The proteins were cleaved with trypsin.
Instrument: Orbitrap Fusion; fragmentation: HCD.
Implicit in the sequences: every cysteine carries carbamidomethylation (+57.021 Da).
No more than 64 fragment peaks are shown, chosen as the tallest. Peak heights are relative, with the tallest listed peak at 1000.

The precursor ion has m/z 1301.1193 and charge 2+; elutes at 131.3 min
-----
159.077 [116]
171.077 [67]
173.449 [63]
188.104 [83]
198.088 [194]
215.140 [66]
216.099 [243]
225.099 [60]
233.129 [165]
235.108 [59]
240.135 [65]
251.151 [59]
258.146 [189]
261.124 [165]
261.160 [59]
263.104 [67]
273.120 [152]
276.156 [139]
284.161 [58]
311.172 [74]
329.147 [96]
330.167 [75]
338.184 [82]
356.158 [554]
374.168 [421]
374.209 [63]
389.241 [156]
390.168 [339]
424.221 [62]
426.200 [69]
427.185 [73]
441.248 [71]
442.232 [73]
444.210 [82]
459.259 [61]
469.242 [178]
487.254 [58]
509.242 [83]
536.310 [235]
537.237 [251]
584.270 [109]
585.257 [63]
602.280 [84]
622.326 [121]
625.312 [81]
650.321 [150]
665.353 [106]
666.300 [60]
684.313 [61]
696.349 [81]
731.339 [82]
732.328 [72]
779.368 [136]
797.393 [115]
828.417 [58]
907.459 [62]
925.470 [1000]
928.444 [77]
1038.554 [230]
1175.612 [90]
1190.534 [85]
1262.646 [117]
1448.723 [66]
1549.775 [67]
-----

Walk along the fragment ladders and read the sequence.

Precursor: m/z 1301.1193; charge: 2+; neutral mass: 2600.224 Da.

y-ion series, C-terminus onward, starting at 19.018 (water plus a proton):
y2 276.156: +257.138 = perhaps E + K, or R + T (order unknown)
y3 389.241: +113.085 = L/I
y4 536.310: +147.069 = F
y5 665.353: +129.043 = E
y6 828.417: +163.064 = Y
y7 925.470: +97.053 = P
y8 1038.554: +113.084 = L/I
y9 1175.612: +137.058 = H
y10 1262.646: +87.034 = S
y11 1448.723: +186.077 = W
y12 1549.775: +101.052 = T
What remains between the final y ion and the whole peptide (MH+)? 1051.46 = a gap of unknown composition

Reading the b ions from the N-terminus, with a proton (1.007) as the start:
b2 159.077: +158.070 = perhaps A + S, or G + T (order unknown)
b3 273.120: +114.043 = N
b4 374.168: +101.048 = T
b5 487.254: +113.086 = L/I
b6 602.280: +115.026 = D

Across the two ladders, b 602.280 to the complement of y 1549.775: 450.18 = a gap of unknown composition

Reading, N- to C-terminus: {158.070}NTLD{450.18}TWSHLPYEFL{257.138} (unresolved stretches are given as masses). Mass does not tell L from I, so L stands for either.

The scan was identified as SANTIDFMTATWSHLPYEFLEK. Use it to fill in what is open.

158.070 = SA (calculated 158.069)
450.18 = FMTA (calculated 450.194)
257.138 = EK (calculated 257.138)
The whole peptide comes to 2600.226 Da, against 2600.224 measured.

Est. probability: 99%
Assigned peaks: 276.156 = y2 +EK, 389.241 = y3 +L, 536.310 = y4 +F, 665.353 = y5 +E, 828.417 = y6 +Y, 925.470 = y7 +P, 1038.554 = y8 +L, 1175.612 = y9 +H, 1262.646 = y10 +S, 1448.723 = y11 +W, 1549.775 = y12 +T, 159.077 = b2 +SA, 273.120 = b3 +N, 374.168 = b4 +T, 487.254 = b5 +I, 602.280 = b6 +D, 258.146 = y2-18, 907.459 = y7-18, 356.158 = b4-18, 469.242 = b5-18, 584.270 = b6-18, 585.257 = b6-17, 731.339 = b7-18, 732.328 = b7-17, 459.259 = a5, 188.104 = int NT-28, 198.088 = int NT-18, 215.140 = int TI, 216.099 = int NT, 225.099 = int SH, 233.129 = int PY-28, 235.108 = int DF-28, 251.151 = int HL, 261.124 = int PY, 261.160 = int FL, 263.104 = int DF, 330.167 = int TID, 338.184 = int SHL, 374.209 = int LPY, 390.168 = int PYE, 444.210 = int NTID, 537.237 = int PYEF, 650.321 = int PYEFL, 779.368 = int PYEFLE